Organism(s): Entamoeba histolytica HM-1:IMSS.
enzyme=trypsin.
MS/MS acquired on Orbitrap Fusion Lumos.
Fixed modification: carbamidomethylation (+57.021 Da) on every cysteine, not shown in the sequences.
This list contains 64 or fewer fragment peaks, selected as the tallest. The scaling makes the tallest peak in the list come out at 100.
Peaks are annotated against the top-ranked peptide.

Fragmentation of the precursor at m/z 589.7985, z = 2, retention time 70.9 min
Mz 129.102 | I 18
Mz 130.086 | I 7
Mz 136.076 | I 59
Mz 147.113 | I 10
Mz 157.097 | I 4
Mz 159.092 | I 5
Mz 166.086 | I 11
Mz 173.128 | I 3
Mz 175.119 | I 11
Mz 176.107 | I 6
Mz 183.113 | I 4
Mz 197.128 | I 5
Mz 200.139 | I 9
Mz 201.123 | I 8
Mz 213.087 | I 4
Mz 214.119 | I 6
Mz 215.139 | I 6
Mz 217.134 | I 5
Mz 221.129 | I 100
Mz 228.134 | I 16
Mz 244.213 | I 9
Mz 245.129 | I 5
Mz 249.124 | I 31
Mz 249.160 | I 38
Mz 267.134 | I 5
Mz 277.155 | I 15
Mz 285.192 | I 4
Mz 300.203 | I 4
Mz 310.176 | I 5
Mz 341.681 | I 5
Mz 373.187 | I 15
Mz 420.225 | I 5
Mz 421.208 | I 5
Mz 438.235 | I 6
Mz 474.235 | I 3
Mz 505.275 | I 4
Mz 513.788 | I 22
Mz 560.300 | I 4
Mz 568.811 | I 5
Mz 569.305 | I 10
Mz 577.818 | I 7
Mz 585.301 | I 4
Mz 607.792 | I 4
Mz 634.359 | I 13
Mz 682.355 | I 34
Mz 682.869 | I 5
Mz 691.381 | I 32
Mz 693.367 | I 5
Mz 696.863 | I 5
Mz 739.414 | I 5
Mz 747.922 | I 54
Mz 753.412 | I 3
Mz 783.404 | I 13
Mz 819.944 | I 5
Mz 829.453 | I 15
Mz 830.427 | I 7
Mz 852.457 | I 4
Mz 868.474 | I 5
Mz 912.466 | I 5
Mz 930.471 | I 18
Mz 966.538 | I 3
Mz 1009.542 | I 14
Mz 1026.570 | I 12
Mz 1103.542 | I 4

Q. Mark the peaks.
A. {"y1": 147.113, "y2": 310.176, "y3": 438.235, "y4": 585.301, "y5": 682.355, "y5^2+": 341.681, "y6": 783.404, "y7": 930.471, "b2": 249.124, "y1-H2O": 129.102, "y1-NH3": 130.086, "y3-H2O": 420.225, "y3-NH3": 421.208, "y7-H2O": 912.466, "a2": 221.129, "internal PFQ": 373.187, "internal TPFQ": 474.235, "imm. Y": 136.076}

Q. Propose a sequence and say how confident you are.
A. TFFTPFQYK
Est. probability: 99%
Probably mixed in: VGGVLLQCIHSGFGLGR/3 at m/z 590.66, with b2 157.097, y1 175.119, b3 214.119, y7 693.367, y8 830.427, y10 1103.542